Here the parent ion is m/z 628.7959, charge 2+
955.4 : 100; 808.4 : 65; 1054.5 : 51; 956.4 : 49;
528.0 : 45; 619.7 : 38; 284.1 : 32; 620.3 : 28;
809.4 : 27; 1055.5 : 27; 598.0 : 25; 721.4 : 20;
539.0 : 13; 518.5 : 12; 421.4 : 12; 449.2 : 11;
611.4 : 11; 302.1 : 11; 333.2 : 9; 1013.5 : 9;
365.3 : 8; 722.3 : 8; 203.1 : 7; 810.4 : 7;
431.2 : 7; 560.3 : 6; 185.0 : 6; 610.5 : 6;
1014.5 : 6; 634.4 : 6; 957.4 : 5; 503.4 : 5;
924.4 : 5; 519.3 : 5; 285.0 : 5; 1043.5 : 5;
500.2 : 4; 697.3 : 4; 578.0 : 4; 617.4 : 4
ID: TTVFSC(+57.02)N(+0.98)LGEK
Match probability: 0.90
Other possibilities: nothing close
Modifications: carbamidomethylation on C6 and deamidation on N7
Formula: C53H85N13O20S
Monoisotopic mass: 1255.5755 Da
Precursor mass error: +1.4 ppm
Matched intensity: 73%
Protein: Fatty acid-binding protein 5 (Fabp5, Q05816)
Neutral mass: 1255.577 Da
Order not shown by the fragments: C6-L8, G9-K11
Peak identities:
| m/z | ion |
|---|---|
| 185.0 | b2-H2O |
| 203.1 | b2 |
| 284.1 | b3-H2O |
| 302.1 | b3 |
| 333.2 | y3 |
| 431.2 | b4-H2O |
| 449.2 | b4 |
| 528.0 | y9²⁺ |
| 619.7 | parent-H2O²⁺ |
| 721.4 | y6 |
| 722.3 | y6 iso1 |
| 808.4 | y7 |
| 809.4 | y7 iso1 |
| 924.4 | b8 |
| 955.4 | y8 |
| 956.4 | y8 iso1 |
| 1054.5 | y9 |
| 1055.5 | y9 iso1 |

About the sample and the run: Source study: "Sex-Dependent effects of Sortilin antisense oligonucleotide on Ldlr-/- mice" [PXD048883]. The origin of the sample is Mus musculus. Sample details: material: aortic arch; genotype: Ldlr knockout; medium: high-fat diet; time: 15 weeks of treatment; treatment: control antisense oligonucleotide (ASO-CT). Peptides were produced with trypsin as the protease. Which instrument and fragmentation? Orbitrap Fusion Lumos and CID. Fragment masses are of low resolution, good to about 0.5 m/z.